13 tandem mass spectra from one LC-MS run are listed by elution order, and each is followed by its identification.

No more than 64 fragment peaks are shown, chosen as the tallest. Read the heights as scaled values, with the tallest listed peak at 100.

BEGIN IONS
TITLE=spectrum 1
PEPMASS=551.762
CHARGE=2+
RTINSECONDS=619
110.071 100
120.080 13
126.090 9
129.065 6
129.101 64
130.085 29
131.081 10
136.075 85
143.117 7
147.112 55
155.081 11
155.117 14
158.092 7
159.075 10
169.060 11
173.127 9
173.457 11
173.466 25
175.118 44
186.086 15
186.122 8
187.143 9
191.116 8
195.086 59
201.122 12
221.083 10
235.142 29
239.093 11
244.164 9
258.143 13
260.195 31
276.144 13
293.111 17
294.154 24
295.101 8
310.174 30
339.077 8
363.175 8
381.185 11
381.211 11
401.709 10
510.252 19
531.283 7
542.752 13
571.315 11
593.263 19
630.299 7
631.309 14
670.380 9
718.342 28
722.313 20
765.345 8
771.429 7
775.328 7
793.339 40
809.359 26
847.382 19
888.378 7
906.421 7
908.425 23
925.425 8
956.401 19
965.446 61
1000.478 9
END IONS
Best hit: HGVSPDEAYK
Reliability: 0.99
Chemical formula: C48H71N13O17
Residues whose order the peaks leave open: P5-D6
Identified fragments:
110.071: immonium H
129.101: y1-H2O
130.085: y1-NH3
136.075: immonium Y
147.112: y1
195.086: b2
276.144: b3-H2O
294.154: b3
310.174: y2
363.175: b4-H2O
381.185: b4
381.211: y3
510.252: y4
542.752: precursor-H2O²⁺
593.263: b6
722.313: b7
765.345: a8
775.328: b8-H2O
793.339: b8
809.359: y7
908.425: y8
956.401: b9
965.446: y9

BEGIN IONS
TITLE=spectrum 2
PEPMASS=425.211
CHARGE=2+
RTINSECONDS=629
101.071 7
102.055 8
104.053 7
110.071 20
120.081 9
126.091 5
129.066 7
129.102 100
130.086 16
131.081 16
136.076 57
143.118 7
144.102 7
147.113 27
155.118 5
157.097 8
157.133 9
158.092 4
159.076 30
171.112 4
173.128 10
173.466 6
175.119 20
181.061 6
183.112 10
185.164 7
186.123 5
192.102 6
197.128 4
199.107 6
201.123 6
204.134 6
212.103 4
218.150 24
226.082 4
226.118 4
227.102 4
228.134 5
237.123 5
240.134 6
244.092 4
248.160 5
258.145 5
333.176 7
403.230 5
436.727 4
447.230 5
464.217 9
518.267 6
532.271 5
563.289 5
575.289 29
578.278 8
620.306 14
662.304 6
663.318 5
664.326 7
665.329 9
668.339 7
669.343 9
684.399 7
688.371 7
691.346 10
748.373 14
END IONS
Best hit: TGAGVMDAK
Reliability: 0.99
Chemical formula: C34H60N10O13S
Residues whose order the peaks leave open: T1-G2
Identified fragments:
104.053: immonium M
129.102: y1-H2O
130.086: y1-NH3
131.081: a2
147.113: y1
159.076: b2
201.123: y2-NH3
212.103: b3-H2O
218.150: y2
228.134: int AGV
333.176: y3
464.217: y4
563.289: y5
620.306: y6
691.346: y7

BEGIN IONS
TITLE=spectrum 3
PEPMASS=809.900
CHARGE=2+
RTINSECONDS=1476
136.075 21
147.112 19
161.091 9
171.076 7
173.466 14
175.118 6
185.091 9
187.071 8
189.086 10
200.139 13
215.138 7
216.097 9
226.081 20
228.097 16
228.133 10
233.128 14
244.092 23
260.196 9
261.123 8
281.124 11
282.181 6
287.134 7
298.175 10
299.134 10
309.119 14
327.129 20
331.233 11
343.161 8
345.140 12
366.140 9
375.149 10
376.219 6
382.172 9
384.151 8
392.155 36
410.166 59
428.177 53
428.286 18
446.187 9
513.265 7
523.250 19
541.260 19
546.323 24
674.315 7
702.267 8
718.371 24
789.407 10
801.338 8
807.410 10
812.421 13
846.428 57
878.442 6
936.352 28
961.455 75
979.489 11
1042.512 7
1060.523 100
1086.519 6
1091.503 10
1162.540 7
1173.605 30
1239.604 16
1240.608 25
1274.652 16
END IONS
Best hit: ENTTIVDGAGDSQAIK
Reliability: 0.99
Chemical formula: C66H111N19O28
Residues whose order the peaks leave open: E1-N2, G10-D11, S12-Q13
Identified fragments:
147.112: y1
215.138: int TI
216.097: a2
226.081: b2-H2O
244.092: b2
260.196: y2
287.134: int SQA
327.129: b3-H2O
331.233: y3
343.161: int VDGA
345.140: b3
428.177: b4-H2O
446.187: b4
541.260: b5-H2O
546.323: y5
718.371: y7
789.407: y8
846.428: y9
961.455: y10
1042.512: y11-H2O
1060.523: y11
1173.605: y12
1274.652: y13

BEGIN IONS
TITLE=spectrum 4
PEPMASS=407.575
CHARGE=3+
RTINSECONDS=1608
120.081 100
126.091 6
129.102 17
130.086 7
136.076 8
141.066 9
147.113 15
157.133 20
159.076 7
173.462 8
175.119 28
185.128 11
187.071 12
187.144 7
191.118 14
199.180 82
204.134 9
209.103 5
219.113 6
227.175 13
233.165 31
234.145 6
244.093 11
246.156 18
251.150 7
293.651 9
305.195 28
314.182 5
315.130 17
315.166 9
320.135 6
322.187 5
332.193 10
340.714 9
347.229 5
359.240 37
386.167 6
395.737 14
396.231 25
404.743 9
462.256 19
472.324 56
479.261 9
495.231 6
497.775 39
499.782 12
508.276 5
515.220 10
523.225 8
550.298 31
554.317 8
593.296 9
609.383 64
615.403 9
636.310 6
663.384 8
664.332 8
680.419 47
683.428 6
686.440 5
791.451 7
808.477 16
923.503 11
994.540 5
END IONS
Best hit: IIADQAHLLAR
Reliability: 0.99
Chemical formula: C54H93N17O15
Residues whose order the peaks leave open: none
Identified fragments:
157.133: int IA-CO
159.076: int AD-CO
175.119: y1
185.128: int IA
187.071: int AD
199.180: a2
209.103: int AH
227.175: b2
244.093: int DQ
246.156: y2
251.150: int HL
305.195: y5²⁺
315.130: int ADQ
322.187: int AHL
340.714: y6²⁺
359.240: y3
386.167: int ADQA
396.231: y7-NH3²⁺
404.743: y7²⁺
462.256: y8²⁺
472.324: y4
497.775: y9²⁺
554.317: y10²⁺
609.383: y5
680.419: y6
791.451: y7-NH3
808.477: y7
923.503: y8
994.540: y9

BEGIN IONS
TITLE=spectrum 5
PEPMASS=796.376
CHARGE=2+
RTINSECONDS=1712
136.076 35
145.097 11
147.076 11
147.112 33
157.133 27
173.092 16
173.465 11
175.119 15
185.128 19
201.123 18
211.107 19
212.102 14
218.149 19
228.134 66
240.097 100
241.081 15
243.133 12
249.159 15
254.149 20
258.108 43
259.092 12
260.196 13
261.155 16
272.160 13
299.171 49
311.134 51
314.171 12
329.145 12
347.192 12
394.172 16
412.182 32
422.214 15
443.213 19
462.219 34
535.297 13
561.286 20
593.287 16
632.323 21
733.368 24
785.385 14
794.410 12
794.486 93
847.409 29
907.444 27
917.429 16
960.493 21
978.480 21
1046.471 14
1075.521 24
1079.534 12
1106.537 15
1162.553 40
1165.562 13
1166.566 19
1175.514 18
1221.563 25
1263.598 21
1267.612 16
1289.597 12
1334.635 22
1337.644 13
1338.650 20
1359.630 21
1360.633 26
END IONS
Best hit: EQATSDLNTAVDEAK
Reliability: 0.99
Chemical formula: C64H106N18O29
Residues whose order the peaks leave open: E1-Q2
Identified fragments:
147.112: y1
201.123: y2-NH3
218.149: y2
240.097: b2-H2O
241.081: b2-NH3
254.149: int TAV-H2O
258.108: b2
272.160: int TAV
311.134: b3-H2O
329.145: b3
347.192: y3
412.182: b4-H2O
462.219: y4
561.286: y5
632.323: y6
733.368: y7
847.409: y8
960.493: y9
1075.521: y10
1162.553: y11
1263.598: y12
1334.635: y13

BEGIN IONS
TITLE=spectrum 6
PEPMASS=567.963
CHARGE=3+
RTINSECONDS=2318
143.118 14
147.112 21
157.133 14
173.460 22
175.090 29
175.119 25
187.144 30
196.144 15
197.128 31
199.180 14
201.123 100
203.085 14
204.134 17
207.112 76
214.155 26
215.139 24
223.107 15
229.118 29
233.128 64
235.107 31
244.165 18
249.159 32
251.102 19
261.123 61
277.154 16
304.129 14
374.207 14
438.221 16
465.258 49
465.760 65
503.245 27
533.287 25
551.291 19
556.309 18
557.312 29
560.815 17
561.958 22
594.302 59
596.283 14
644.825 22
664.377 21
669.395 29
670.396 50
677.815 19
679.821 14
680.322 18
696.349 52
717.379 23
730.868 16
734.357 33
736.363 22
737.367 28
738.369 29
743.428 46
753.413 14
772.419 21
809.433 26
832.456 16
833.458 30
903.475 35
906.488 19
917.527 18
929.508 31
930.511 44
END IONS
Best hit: QIATTPSGHIYGMLGR
Reliability: 0.90
Chemical formula: C74H120N22O22S
Residues whose order the peaks leave open: Q1-I2, A3-T4, P6-H9, G12-G15
Identified fragments:
175.119: y1
214.155: a2
438.221: b9-H2O²⁺
533.287: y5
561.958: precursor-H2O³⁺
594.302: y11²⁺
644.825: y12²⁺
696.349: y6
730.868: y14²⁺
809.433: y7

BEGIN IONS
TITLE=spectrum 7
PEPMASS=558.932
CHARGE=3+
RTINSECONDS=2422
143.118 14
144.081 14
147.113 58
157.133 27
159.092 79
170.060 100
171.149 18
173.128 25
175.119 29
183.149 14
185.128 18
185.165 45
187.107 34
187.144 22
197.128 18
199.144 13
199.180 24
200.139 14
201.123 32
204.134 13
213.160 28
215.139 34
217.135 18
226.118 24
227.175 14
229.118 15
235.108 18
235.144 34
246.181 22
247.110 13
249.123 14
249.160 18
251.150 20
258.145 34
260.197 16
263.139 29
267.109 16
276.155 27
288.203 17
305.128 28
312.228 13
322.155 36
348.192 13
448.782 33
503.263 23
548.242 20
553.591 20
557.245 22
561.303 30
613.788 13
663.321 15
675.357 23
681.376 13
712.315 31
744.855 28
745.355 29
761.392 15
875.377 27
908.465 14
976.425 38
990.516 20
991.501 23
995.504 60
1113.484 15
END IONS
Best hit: WYVLHTYSGYEEK
Reliability: 0.99
Chemical formula: C80H107N17O23
Residues whose order the peaks leave open: S8-E11
Identified fragments:
147.113: y1
159.092: immonium W
258.145: y2-H2O
276.155: y2
322.155: a2
548.242: y9-H2O²⁺
557.245: y9²⁺
613.788: y10²⁺
663.321: y11²⁺
712.315: y6
744.855: y12²⁺
745.355: y12²⁺ M+1
875.377: y7
976.425: y8
1113.484: y9

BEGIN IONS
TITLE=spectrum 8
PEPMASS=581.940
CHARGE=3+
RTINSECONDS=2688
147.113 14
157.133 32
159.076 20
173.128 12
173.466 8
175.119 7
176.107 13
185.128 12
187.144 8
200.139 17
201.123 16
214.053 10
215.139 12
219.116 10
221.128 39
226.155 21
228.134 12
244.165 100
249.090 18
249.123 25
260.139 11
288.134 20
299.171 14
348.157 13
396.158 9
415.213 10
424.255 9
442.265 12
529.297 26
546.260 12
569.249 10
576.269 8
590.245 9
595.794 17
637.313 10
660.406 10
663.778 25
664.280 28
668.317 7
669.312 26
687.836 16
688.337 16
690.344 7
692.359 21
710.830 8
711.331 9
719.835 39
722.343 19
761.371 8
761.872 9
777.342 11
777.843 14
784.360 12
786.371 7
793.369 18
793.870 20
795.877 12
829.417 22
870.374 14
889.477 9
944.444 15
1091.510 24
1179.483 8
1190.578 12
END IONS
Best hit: GTFTM[Oxidation]VFDHYSPTPK
Reliability: 0.99
Chemical formula: C80H114N18O24S
Residues whose order the peaks leave open: G1-T2, P12-T13
Identified fragments:
147.113: y1
159.076: b2
221.128: int TF-CO
226.155: y2-H2O
244.165: y2
249.090: int TM[Oxidation]
249.123: int TF
288.134: b3-H2O
348.157: int TM[Oxidation]V
396.158: int FTM[Oxidation]
415.213: y7²⁺
424.255: y4-H2O
442.265: y4
529.297: y5
546.260: y9²⁺
595.794: y10²⁺
637.313: y11-CH4SO²⁺
669.312: y11²⁺
687.836: y12-CH4SO²⁺
688.337: y12-CH4SO²⁺ M+1
692.359: y6
710.830: y12-H2O²⁺
711.331: y12-H2O²⁺ M+1
719.835: y12²⁺
761.371: y13-CH4SO²⁺
761.872: y13-CH4SO²⁺ M+1
784.360: y13-H2O²⁺
793.369: y13²⁺
793.870: y13²⁺ M+1
829.417: y7
944.444: y8
1091.510: y9
1190.578: y10

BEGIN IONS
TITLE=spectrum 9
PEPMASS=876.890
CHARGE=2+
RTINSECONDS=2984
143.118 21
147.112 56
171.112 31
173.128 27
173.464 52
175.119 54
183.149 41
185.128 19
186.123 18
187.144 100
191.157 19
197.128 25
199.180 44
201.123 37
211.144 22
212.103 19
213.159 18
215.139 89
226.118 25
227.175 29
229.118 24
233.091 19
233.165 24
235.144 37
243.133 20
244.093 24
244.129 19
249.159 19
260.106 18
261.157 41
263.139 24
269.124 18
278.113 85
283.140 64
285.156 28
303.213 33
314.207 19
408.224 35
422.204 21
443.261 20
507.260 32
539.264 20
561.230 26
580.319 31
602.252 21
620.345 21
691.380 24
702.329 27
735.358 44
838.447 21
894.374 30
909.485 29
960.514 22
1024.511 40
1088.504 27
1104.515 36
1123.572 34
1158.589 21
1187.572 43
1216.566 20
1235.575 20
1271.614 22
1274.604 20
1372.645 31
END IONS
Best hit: YNMQQGTDIYMFNK
Reliability: 0.99
Chemical formula: C77H113N19O24S2
Residues whose order the peaks leave open: Y1-N2, M3-Q4, G6-I9
Identified fragments:
147.112: y1
244.129: y2-NH3
260.106: b2-H2O
261.157: y2
278.113: b2
408.224: y3
539.264: y4
702.329: y5
1088.504: y9
1216.566: y10
Probable second peptide in the scan: LGNPGQYDAFAINM[Oxidation]VK/2 at m/z 877.43, with b2 171.112, b3 285.156, y4 507.260, y5 620.345, y6 691.380, y7 838.447, y8 909.485, y9 1024.511, y10 1187.572

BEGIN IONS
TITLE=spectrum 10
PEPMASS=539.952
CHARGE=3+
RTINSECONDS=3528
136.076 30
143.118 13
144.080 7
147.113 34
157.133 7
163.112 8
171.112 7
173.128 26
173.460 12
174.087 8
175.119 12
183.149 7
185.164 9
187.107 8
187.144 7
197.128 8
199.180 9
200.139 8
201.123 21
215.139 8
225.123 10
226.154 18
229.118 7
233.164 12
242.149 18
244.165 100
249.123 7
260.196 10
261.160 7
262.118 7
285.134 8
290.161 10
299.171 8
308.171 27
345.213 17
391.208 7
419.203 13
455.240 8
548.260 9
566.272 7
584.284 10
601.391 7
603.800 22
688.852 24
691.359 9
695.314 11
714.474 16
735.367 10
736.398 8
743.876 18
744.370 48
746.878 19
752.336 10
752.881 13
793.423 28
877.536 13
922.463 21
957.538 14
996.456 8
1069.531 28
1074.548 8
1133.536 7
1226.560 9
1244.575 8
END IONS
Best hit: IQGLHFEGPFFTPK
Reliability: 0.99
Chemical formula: C79H112N18O19
Residues whose order the peaks leave open: P9-F11
Identified fragments:
143.118: int GL-CO
147.113: y1
171.112: int GL
225.123: b2-NH3
226.154: y2-H2O
242.149: b2
244.165: y2
249.123: int FT
285.134: int HF
299.171: b3
308.171: int GLH
345.213: y3
455.240: int GLHF
603.800: y10²⁺
688.852: y12²⁺
736.398: y6
743.876: y13-H2O²⁺
744.370: y13-NH3²⁺
752.881: y13²⁺
793.423: y7
922.463: y8
1069.531: y9

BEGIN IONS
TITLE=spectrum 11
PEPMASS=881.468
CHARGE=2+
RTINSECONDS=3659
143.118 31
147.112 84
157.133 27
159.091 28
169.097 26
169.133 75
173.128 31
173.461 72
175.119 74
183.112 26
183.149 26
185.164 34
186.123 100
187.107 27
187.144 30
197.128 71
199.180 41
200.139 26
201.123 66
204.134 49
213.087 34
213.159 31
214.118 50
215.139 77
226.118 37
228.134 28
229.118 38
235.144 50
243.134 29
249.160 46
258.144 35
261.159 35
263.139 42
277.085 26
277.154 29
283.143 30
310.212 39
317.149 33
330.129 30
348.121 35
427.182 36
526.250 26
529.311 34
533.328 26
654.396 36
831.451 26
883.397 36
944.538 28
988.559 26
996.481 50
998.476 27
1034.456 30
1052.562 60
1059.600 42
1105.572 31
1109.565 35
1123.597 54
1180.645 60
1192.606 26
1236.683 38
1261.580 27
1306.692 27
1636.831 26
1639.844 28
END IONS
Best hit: VDDPVLATTM[Oxidation]GLTLATK
Reliability: 0.90
Chemical formula: C76H132N18O27S
Residues whose order the peaks leave open: V1-D3, T8-L12, T13-T16
Identified fragments:
147.112: y1
187.107: a2
330.129: b3
427.182: b4
526.250: b5
533.328: y5
988.559: y10-CH4SO
1052.562: y10
1059.600: y11-CH4SO
1123.597: y11
1236.683: y12

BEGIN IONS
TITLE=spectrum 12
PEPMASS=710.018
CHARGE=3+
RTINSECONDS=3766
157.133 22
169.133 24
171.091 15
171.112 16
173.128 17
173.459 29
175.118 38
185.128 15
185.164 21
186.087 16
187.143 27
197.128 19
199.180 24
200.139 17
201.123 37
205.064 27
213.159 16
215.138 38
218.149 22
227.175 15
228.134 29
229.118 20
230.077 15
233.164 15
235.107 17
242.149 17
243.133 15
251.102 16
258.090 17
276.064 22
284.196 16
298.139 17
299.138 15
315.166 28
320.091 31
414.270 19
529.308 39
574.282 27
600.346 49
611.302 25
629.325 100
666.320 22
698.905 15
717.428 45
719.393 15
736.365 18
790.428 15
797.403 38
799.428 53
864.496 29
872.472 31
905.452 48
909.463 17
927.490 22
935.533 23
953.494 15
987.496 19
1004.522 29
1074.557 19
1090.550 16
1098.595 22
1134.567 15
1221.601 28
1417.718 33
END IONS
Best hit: ITGLDPAEPC[Carbamidomethyl]FQGLPEEVR
Reliability: 0.90
Chemical formula: C93H146N24O31S
Residues whose order the peaks leave open: I1-T2, G3-E8, P9-C10, G13-L14, P15-V18
Identified fragments:
175.118: y1
187.143: a2
197.128: b2-H2O
215.138: b2
298.139: int PAE
315.166: y5²⁺
629.325: y5
666.320: y11²⁺
797.403: b8
799.428: y7
927.490: y8
1074.557: y9

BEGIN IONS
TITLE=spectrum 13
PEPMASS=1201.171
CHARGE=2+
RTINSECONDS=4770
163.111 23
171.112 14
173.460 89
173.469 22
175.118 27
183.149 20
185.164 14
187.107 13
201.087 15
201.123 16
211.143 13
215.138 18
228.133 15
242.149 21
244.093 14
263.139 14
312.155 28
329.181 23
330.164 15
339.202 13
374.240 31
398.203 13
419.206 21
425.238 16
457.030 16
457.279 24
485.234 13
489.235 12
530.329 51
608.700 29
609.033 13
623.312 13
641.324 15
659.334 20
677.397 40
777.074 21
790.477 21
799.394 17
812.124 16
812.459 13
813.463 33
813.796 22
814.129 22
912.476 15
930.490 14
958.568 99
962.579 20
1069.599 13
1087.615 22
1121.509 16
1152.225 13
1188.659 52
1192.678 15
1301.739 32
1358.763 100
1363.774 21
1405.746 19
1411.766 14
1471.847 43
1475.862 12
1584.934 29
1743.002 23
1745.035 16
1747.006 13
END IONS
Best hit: GLASSSGVSALLGITEPALFGVNLK
Reliability: 0.99
Chemical formula: C108H181N27O34
Residues whose order the peaks leave open: G1-L2, S5-V8, S9-A10, P17-A18, G21-V22, N23-K25
Identified fragments:
171.112: b2
187.107: int VS
215.138: int IT
228.133: int NL
242.149: b3
329.181: b4
374.240: y3
398.203: b5-H2O
485.234: b6-H2O
530.329: y5
641.324: b8-H2O
659.334: b8
677.397: y6
790.477: y7
799.394: b10-H2O
912.476: b11-H2O
930.490: b11
958.568: y9
1069.599: y10-H2O
1087.615: y10
1188.659: y11
1301.739: y12
1358.763: y13
1471.847: y14
1584.934: y15
1743.002: y17

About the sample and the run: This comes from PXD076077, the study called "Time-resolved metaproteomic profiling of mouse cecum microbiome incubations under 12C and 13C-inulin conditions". Protease: trypsin. Fragmentation: HCD; instrument: Orbitrap Fusion.